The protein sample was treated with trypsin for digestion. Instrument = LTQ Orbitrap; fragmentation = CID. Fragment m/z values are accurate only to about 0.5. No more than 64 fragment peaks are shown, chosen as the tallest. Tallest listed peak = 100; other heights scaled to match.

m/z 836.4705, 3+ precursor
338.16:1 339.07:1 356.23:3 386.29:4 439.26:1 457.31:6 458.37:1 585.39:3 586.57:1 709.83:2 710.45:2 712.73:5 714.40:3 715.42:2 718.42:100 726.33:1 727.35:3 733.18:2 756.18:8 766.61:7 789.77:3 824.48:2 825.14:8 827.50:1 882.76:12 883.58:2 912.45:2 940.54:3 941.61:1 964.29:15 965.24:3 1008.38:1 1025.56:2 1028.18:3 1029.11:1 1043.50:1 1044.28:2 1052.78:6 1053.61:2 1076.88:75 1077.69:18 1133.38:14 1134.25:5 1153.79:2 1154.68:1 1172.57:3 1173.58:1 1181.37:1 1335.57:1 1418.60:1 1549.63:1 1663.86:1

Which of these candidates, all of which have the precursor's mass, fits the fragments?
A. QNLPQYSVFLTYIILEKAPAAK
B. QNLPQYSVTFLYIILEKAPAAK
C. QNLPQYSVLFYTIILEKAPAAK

The answer is C. How many b and y ions match? 16 for A, 15 for B and 18 for C.

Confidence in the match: secure
Fragment assignments:
* 718.42 = y19(3+)
* 1076.88 = y19(2+)
* 964.29 = y17(2+)
* 1133.38 = y20(2+)
* 882.76 = y16(2+)
* 1052.78 = b18-H2O(2+)
* 457.31 = y5
* 386.29 = y4
* 727.35 = b6-NH3
* 356.23 = b3
* 789.77 = y14(2+)
* 714.40 = y7
* 585.39 = y6
* 1028.18 = y18(2+)
* 940.54 = y9
* 1025.56 = b9-H2O
* 733.18 = y13(2+)
* 715.42 = y7 M+1
* 586.57 = y6 M+1
* 827.50 = y8
* 941.61 = y9 M+1
* 458.37 = y5 M+1